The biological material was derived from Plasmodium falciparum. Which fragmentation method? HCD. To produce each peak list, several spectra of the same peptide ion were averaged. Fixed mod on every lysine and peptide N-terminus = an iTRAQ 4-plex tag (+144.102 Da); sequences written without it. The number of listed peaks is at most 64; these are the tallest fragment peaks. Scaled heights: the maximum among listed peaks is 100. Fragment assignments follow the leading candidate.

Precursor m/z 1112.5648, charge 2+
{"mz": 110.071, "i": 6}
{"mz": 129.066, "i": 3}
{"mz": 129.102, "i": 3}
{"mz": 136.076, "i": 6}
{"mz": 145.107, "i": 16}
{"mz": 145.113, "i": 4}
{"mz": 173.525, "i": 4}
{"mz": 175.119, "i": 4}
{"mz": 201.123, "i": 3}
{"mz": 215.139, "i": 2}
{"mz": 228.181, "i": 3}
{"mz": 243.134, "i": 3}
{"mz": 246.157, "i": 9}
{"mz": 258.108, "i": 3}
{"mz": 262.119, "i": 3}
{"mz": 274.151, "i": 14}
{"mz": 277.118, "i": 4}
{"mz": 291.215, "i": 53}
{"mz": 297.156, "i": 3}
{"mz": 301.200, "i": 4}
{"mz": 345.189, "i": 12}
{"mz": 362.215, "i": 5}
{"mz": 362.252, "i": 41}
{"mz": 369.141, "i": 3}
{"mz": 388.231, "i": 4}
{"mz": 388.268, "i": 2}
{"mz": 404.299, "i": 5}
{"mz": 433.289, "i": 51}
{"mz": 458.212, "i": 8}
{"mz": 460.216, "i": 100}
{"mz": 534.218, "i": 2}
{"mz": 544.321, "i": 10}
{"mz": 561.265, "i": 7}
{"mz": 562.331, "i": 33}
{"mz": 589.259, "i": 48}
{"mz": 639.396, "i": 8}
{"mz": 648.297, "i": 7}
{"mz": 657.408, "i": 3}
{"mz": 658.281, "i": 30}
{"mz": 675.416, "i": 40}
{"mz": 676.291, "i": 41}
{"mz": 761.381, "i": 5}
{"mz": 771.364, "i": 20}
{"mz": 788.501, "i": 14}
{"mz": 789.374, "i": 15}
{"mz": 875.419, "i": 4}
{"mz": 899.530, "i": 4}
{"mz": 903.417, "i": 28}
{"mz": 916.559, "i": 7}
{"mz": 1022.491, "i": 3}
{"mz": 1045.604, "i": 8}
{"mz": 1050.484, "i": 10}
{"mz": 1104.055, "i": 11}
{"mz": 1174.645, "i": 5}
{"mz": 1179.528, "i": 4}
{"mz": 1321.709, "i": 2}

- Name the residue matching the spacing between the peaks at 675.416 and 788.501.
  The observed gap, 113.085, agrees with the residue mass of leucine or isoleucine (L/I), 113.084.

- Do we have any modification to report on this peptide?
  Nope.

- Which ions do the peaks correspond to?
  291.215 = y1 | 362.252 = y2 | 433.289 = y3 | 562.331 = y4 | 675.416 = y5 | 788.501 = y6 | 916.559 = y7 | 1045.604 = y8 | 1174.645 = y9 | 1321.709 = y10 | 274.151 = b1 | 345.189 = b2 | 460.216 = b3 | 589.259 = b4 | 676.291 = b5 | 789.374 = b6 | 903.417 = b7 | 1050.484 = b8 | 1179.528 = b9 | 544.321 = y4-H2O | 657.408 = y5-H2O | 899.530 = y7-NH3 | 658.281 = b5-H2O | 771.364 = b6-H2O | 246.157 = a1 | 561.265 = a4 | 648.297 = a5 | 761.381 = a6 | 875.419 = a7 | 1022.491 = a8 | 1104.055 = p-NH3²⁺ | 201.123 = internal SL | 215.139 = internal LE-CO | 243.134 = internal LE | 258.108 = internal EQ | 262.119 = internal NF | 277.118 = internal FE | 534.218 = internal FEEQ | 145.107 = cleaved tag

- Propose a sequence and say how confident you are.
  EADESLNFEEQILEAAK, firm

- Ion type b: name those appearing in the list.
  b1, b2, b3, b4, b5, b6, b7, b8 and b9.

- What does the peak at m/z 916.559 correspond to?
  m/z 916.559 is labelled y7, which refers to the last 7 residues (QILEAAK), charge 1+.